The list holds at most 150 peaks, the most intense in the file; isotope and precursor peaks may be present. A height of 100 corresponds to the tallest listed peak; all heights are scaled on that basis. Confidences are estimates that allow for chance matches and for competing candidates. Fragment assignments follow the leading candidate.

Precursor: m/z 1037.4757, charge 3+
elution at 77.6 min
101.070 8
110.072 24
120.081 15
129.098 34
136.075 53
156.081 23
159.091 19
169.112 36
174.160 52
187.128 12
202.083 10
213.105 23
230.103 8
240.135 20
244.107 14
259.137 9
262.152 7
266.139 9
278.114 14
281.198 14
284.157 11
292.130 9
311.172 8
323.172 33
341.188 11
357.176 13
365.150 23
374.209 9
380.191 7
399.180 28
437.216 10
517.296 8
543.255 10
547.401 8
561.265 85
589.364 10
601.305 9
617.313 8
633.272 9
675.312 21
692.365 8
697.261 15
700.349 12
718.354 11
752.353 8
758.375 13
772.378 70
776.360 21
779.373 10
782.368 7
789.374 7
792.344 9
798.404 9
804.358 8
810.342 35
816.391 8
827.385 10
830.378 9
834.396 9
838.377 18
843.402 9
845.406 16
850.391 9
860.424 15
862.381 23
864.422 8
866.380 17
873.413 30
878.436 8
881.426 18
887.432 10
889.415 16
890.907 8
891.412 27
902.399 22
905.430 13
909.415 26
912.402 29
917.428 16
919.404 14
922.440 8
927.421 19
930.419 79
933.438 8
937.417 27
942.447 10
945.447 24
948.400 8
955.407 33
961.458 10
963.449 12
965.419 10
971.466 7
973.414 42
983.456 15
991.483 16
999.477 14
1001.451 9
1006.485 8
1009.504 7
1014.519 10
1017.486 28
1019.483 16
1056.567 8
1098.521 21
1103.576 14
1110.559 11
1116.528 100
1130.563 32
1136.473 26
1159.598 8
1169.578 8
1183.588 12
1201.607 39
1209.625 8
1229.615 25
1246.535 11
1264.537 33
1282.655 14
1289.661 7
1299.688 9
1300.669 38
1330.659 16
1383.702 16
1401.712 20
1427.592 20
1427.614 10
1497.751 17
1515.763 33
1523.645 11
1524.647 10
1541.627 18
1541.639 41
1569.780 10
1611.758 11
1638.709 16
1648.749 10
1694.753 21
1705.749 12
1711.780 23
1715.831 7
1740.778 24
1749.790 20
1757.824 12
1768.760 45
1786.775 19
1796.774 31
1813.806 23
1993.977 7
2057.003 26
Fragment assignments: y3 +WGH 399.180, y6 +PLY 772.378, y7 +T 873.413, y7^2+ 437.216, y9 +WG 1116.528, y10 +I 1229.615, y11 +T 1330.659, y12 +A 1401.712, y14 +PA 1569.780, b5 697.261, b6 +L 810.342, b7 +Y 973.414, b8 +Y 1136.473, b9 +Q 1264.537, b10 +Y 1427.592, b11 +N 1541.639, b12 +P 1638.709, y9-H2O 1098.521, y12-H2O 1383.702, b6-H2O 792.344, b7-H2O 955.407, b9-H2O 1246.535, b11-H2O 1523.645, internal PAA 240.135, internal PLY 374.209, internal PLYWG 617.313, imm. Q 101.070, imm. H 110.072, imm. Y 136.075, imm. W 159.091, b11-H2O 13C 1524.647
Plausible peptides: {"EEDWHLYYQYNPAATIWGTPLYWGH": "firm"}
Mods: none
Error: +0.6 ppm
Cleavages seen: 15 of 24
Order taken from the database: E1-H5, W17-G18, P20-Y22, W23-H25

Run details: Digestion of the proteins employed trypsin.